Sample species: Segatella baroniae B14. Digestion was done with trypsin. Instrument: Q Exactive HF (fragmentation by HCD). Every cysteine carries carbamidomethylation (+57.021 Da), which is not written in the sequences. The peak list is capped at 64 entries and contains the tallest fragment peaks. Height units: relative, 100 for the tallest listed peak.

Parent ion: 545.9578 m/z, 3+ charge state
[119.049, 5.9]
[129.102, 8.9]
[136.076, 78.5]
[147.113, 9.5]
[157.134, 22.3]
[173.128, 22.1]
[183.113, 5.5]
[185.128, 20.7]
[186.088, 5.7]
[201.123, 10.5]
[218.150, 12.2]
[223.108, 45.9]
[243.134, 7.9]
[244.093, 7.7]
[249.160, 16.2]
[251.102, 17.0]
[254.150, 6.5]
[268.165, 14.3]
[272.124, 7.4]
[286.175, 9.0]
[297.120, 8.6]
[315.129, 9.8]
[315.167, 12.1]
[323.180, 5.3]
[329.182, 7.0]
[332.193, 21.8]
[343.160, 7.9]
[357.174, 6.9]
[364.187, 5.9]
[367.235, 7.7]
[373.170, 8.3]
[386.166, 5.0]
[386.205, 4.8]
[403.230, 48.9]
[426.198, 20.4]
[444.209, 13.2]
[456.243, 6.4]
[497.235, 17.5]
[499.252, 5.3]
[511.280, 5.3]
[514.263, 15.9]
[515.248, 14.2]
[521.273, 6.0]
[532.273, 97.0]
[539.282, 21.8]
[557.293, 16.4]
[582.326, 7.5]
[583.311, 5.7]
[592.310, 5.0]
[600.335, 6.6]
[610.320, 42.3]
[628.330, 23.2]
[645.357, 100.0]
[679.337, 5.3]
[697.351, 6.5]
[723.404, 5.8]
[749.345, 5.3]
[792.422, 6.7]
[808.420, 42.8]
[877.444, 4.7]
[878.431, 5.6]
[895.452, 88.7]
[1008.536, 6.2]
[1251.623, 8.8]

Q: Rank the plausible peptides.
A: IATVGDAISYIEANAK (very strong)

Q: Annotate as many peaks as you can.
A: 645.36: y6, 532.27: y5, 895.45: y8, 136.08: Y immonium, 403.23: y4, 223.11: SY-CO internal, 808.42: y7, 610.32: b7-H2O, 628.33: b7, 157.13: a2, 332.19: y3, 539.28: b6-H2O, 185.13: b2, 251.10: SY internal, 557.29: b6, 514.26: y5-H2O, 268.17: b3-H2O, 515.25: y5-NH3, 218.15: y2, 315.17: y3-NH3, 201.12: y2-NH3, 315.13: EAN internal, 147.11: y1, 286.18: b3, 129.10: y1-H2O, 1251.62: y12, 297.12: EAN-H2O internal, 373.17: TVGD internal, 343.16: VGDA internal, 243.13: IE internal, 244.09: GDA internal, 367.24: b4-H2O, 272.12: VGD internal, 329.18: ATVG internal, 357.17: GDAI internal, 600.34: a7, 1008.54: y9, 364.19: ISY internal, 723.40: b8-H2O, 186.09: AN internal, 878.43: y8-NH3, 323.18: y6^2+, 386.17: EANA internal, 386.21: y4-NH3, 877.44: y8-H2O

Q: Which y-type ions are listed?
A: y1, y2, y3, y4, y5, y6, y7, y8, y9 and y12.

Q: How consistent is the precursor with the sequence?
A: The theoretical value, m/z 545.9578, yields a relative error of 0.0 ppm.

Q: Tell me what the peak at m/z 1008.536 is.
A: The peak at m/z 1008.536 comes from y9, that is, the last 9 residues (ISYIEANAK), charge 1+.

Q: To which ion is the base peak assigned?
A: What appears at m/z 645.357 is y6, namely the last 6 residues (IEANAK), charge 1+.